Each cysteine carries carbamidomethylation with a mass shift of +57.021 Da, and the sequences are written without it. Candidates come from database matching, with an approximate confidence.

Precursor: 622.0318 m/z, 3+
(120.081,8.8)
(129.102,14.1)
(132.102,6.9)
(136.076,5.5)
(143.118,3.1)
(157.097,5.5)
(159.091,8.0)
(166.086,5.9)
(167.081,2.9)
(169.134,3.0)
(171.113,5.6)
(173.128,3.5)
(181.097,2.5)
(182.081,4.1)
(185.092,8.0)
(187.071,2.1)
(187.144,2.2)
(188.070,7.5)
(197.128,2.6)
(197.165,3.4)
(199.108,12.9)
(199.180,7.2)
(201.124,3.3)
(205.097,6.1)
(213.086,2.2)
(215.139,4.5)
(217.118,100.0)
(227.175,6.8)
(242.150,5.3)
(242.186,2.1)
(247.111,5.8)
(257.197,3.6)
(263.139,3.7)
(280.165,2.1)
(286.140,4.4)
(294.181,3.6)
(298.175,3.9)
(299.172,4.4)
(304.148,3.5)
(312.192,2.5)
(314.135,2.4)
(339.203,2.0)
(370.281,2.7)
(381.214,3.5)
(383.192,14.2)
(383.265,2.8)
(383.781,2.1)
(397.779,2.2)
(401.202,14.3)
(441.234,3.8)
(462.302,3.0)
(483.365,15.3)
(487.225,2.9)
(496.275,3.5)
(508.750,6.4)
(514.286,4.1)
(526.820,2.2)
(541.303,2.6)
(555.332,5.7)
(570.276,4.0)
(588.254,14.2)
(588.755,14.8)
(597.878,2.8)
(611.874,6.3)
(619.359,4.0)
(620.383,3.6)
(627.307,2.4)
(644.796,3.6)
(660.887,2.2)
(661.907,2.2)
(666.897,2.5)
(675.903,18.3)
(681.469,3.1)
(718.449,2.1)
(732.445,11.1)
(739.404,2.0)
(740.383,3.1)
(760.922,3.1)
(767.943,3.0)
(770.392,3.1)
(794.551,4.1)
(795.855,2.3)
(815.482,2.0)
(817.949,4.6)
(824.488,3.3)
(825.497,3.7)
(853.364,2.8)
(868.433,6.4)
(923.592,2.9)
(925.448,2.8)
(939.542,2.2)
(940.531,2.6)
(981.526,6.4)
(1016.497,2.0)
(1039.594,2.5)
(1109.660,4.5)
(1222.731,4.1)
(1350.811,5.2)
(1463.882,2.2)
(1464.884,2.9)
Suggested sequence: KKIIPTLEEGLQLPSPT
Est. probability: 99%
Calculated monoisotopic mass: 1863.0717 Da; Cleavages seen: 13 of 16; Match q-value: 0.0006; Protein match: Heterogeneous nuclear ribonucleoprotein K (HNRNPK, P61978); Species: Homo sapiens; Precursor neutral mass: 1863.074 Da; Termini: one end was not made by the enzyme
Peak labels: y2 at 217.118, b12++ at 675.903, b4 at 483.365, y4 at 401.202, y4-H2O at 383.192, b2++ at 129.102, y2-H2O at 199.108, b13++ at 732.445, internal PS at 185.092, internal II-CO at 199.180, internal II at 227.175, b11++ at 611.874, b10++ at 555.332, internal GL at 171.113, internal PS-CO at 157.097, internal LQ at 242.150, b12 at 1350.811, internal TL at 215.139, b10 at 1109.660, internal GLQ at 299.172, y3-H2O at 286.140, y5 at 514.286, b7 at 794.551, b11 at 1222.731, internal PTLEE at 570.276, internal LPS at 298.175, internal PTLE at 441.234, internal IPT-H2O at 294.181, b2 at 257.197, y5-H2O at 496.275, y3 at 304.148, b15++ at 824.488, b6 at 681.469, internal GL-CO at 143.118, b8++ at 462.302, b13 M+1 at 1464.884, b8 at 923.592, internal PS-H2O at 167.081, b3 at 370.281, internal TL-H2O at 197.128, internal IPT at 312.192, b12-H2O++ at 666.897, b9++ at 526.820, internal TL-CO at 187.144, b7++ at 397.779, b13 at 1463.882, b4++ at 242.186, internal LPS-H2O at 280.165, internal EG at 187.071, internal QLP at 339.203, b15-H2O++ at 815.482

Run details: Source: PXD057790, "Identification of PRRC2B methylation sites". Taxonomy: Homo sapiens. Conditions of this sample: strain: HEK 293T; extract: chymotrypsin digest. Digestion was done with chymotrypsin. How were the spectra acquired? On Q Exactive, using HCD.